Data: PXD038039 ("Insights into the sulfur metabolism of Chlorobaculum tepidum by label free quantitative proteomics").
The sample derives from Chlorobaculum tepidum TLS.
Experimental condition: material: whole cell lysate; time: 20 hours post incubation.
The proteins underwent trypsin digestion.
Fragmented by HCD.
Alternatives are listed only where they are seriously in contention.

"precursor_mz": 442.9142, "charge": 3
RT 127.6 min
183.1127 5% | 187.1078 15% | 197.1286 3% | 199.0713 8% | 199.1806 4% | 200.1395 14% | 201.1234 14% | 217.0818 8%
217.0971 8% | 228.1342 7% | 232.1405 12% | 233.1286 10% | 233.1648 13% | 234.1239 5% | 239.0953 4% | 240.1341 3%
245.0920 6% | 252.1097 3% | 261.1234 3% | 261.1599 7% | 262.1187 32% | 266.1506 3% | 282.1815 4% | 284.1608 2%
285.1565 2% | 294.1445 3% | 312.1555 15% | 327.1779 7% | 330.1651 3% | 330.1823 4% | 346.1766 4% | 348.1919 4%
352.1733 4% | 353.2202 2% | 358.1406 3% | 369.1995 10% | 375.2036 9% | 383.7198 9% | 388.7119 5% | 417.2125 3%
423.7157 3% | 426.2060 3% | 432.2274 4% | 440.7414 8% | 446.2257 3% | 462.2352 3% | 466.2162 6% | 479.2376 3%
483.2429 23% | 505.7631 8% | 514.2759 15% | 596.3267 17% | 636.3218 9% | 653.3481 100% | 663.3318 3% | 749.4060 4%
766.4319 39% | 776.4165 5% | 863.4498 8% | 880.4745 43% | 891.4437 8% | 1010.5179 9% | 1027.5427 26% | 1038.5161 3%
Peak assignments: 232.1405: y2+ +GR, 369.1995: y3+ +H, 483.2429: y4+ +N, 596.3267: y5+ +L, 653.3481: y6+ +G, 327.1779: y6++, 766.4319: y7+ +L, 383.7198: y7++, 880.4745: y8+ +N, 440.7414: y8++, 1027.5427: y9+ +F, 514.2759: y9++, 187.1078: b2+ +VS, 352.1733: y3-NH3+, 466.2162: y4-NH3+, 636.3218: y6-NH3+, 749.4060: y7-NH3+, 375.2036: y7-NH3++, 863.4498: y8-NH3+, 432.2274: y8-NH3++, 1010.5179: y9-NH3+, 505.7631: y9-NH3++, 282.1815: b3-H2O+, 183.1127: internal-SI-H2O, 200.1395: internal-NL-CO, 201.1234: internal-SI, 228.1342: internal-NL, 233.1648: internal-IF-CO, 234.1239: internal-FN-CO, 252.1097: internal-NH, 261.1599: internal-IF, 262.1187: internal-FN, 285.1565: internal-NLG, 330.1823: internal-SIF-H2O, 348.1919: internal-SIF, 462.2352: internal-SIFN
Putative peptide: VSIFNLGLNHGR
Confidence: very high
Formula: C59H95N19O16; Theoretical neutral mass: 1325.7204 Da; Matched intensity: 79%; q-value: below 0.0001; From protein: magnesium chelatase (bchH-1, Q8KB39); Location: 33-44; Taxon: Chlorobaculum tepidum; Residues the ladder does not order: V1-S2, G11-R12